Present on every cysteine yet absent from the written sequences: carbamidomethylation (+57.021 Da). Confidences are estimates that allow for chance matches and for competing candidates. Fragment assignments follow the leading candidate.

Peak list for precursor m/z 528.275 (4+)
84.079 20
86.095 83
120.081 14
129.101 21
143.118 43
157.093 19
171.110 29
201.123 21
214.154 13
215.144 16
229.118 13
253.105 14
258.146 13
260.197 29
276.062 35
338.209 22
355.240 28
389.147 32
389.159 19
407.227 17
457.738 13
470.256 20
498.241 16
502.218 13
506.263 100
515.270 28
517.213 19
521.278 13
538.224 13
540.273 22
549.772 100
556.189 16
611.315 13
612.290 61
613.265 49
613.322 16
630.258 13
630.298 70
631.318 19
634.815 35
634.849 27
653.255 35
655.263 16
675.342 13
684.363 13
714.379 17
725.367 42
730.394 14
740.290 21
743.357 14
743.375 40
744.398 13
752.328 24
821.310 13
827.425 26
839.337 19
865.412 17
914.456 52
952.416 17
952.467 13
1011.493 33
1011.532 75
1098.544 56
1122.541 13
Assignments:
y2 +LK	260.197
y7	827.425
y8 +S	914.456
y8²⁺	457.738
y9 +P	1011.493
y9²⁺	506.263
y10 +S	1098.544
y10²⁺	549.772
y12²⁺ +GI	634.815
y13²⁺ +V	684.363
b3 +QLL	355.240
b4 +C	515.270
b5 +D	630.298
b6 +L	743.375
y1-H2O	129.101
b3-NH3	338.209
b4-NH3	498.241
b5-H2O	612.290
b5-NH3	613.265
b6-H2O	725.367
a2	214.154
internal IS	201.123
internal DL	229.118
internal GIS	258.146
internal LCD	389.147
internal PSSEH	538.224
internal PSSEHD	653.255
immonium L/I	86.095
Possible peptides:
- QLLCDLVGISPSSEHDVLK | 0.99
Modified residues: only the fixed ones
Theoretical neutral mass: 2109.0776 Da
Protein's organism: Homo sapiens

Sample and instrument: The biological material was derived from Homo sapiens. Sample details: strain: 585A1 induced pluripotent stem cell line; material: cells. The protease used was trypsin. MS/MS acquired on TripleTOF 5600.